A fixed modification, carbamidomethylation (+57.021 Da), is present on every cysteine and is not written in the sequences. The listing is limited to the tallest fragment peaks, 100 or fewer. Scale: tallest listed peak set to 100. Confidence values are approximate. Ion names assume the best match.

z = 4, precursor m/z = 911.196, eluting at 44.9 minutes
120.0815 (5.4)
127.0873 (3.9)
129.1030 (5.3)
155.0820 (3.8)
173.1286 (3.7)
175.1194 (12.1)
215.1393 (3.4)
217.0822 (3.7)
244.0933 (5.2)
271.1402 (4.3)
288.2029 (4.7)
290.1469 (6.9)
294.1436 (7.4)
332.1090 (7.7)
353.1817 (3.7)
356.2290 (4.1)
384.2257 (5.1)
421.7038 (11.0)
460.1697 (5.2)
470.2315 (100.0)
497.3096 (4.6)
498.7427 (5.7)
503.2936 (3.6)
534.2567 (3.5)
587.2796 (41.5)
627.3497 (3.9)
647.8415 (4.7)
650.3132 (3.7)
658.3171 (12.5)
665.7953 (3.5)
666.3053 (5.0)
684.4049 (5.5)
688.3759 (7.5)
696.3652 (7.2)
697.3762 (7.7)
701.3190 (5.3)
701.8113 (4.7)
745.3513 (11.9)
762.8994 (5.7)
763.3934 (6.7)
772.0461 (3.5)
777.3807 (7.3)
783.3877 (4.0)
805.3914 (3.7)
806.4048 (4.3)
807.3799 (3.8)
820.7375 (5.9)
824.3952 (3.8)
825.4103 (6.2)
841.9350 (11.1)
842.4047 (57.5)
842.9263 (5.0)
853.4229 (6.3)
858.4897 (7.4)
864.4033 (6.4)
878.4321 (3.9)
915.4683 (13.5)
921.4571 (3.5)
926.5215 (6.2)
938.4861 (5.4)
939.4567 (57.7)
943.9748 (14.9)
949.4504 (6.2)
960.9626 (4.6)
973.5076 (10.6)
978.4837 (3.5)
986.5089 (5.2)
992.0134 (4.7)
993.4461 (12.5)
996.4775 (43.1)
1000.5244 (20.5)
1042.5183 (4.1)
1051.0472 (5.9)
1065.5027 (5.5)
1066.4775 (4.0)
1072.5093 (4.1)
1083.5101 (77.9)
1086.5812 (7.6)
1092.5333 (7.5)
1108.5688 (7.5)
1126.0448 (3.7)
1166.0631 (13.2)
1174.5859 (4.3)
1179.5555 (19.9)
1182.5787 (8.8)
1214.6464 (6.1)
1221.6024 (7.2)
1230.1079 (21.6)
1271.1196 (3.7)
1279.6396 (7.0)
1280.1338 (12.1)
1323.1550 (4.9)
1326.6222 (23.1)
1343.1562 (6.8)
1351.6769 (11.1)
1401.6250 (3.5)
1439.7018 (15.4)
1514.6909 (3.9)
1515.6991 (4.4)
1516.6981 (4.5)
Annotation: 175.1194 = y(1), 290.1469 = y(2), 587.2796 = y(5), 294.1436 = y(5)++, 658.3171 = y(6), 745.3513 = y(7), 842.4047 = y(8), 421.7038 = y(8)++, 939.4567 = y(9), 470.2315 = y(9)++, 996.4775 = y(10), 498.7427 = y(10)++, 1083.5101 = y(11), 1182.5787 = y(12), 696.3652 = b(6), 825.4103 = b(7), 938.4861 = b(8), 647.8415 = b(11)++, 697.3762 = b(12)++, 762.8994 = b(13)++, 806.4048 = b(14)++, 841.9350 = b(15)++, 915.4683 = b(16)++, 943.9748 = b(17)++, 1000.5244 = b(18)++, 1051.0472 = b(19)++, 1108.5688 = b(20)++, 1166.0631 = b(21)++, 1230.1079 = b(22)++, 1279.6396 = b(23)++, 853.4229 = b(23)+++, 1323.1550 = b(24)++, 1351.6769 = b(25)++, 824.3952 = y(8)-H2O, 1065.5027 = y(11)-H2O, 1066.4775 = y(11)-NH3, 921.4571 = b(8)-NH3, 688.3759 = b(12)-H2O++, 992.0134 = b(18)-NH3++, 1042.5183 = b(19)-NH3++, 1221.6024 = b(22)-NH3++, 1271.1196 = b(23)-NH3++, 1343.1562 = b(25)-NH3++, 1439.7018 = b(27)-H2O++, 127.0873 = int(GP-CO), 155.0820 = int(GP), 215.1393 = int(LT), 217.0822 = int(TD), 244.0933 = int(QD), 332.1090 = int(TDD), 353.1817 = int(PPSA), 356.2290 = int(LKN), 460.1697 = int(TDDQ), 120.0815 = immonium F, 1280.1338 = b(23)++ isotope
Match: PLKNQDEINKNVMSAFGLTDDQVSGPPSAPAEDR isolated at M+1 (0.90)
Chemical formula: C154H246N44O56S
Calculated mass: 3639.7475 Da
Intensity explained: 74%
Bond coverage: 24 of 33
Order taken from the database: P1-D6, N9-N11, P30-E32

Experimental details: The sample was taken from Homo sapiens. Fragmentation type: HCD.